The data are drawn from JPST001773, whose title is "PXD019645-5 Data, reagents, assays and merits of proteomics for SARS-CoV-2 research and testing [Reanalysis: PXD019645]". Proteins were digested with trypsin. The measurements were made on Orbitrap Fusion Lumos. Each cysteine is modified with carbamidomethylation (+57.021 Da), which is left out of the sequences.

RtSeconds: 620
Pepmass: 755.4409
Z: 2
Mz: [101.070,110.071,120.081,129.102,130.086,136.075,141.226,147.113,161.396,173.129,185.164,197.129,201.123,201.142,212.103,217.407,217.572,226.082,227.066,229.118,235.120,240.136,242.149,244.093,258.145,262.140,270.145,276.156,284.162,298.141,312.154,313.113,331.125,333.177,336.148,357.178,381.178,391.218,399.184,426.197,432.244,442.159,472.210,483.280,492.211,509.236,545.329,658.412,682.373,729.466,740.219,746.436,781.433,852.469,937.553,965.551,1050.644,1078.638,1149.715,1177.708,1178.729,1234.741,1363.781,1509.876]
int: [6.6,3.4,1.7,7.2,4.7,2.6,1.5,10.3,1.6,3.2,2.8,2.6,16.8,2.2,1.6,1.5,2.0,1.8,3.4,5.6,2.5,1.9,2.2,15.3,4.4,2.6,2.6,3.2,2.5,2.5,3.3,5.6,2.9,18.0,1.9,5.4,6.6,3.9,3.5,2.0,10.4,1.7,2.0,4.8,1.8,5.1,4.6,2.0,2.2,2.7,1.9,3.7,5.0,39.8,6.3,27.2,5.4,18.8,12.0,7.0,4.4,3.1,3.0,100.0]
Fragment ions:
147.113 → y1 +K
276.156 → y2 +E
333.177 → y3 +G
432.244 → y4 +V
545.329 → y5 +L
658.412 → y6 +L
781.433 → b8
391.218 → b8++
852.469 → b9 +A
965.551 → b10 +L
483.280 → b10++
1078.638 → b11 +L
1177.708 → b12 +V
1234.741 → b13 +G
1363.781 → b14 +E
129.102 → y1-H2O
130.086 → y1-NH3
258.145 → y2-H2O
937.553 → a10
1050.644 → a11
1149.715 → a12
746.436 → p-H2O++
1509.876 → p
242.149 → AVA internal
Leading candidate: RPNGVSAVALLVGEK
Probability correct: 99%
Monoisotopic mass: 1508.8675 Da; Error: -0.2 ppm; Matched intensity: 68%; Cleavages seen: 7 of 14; Neutral mass: 1508.867 Da; Order taken from the database: R1-V8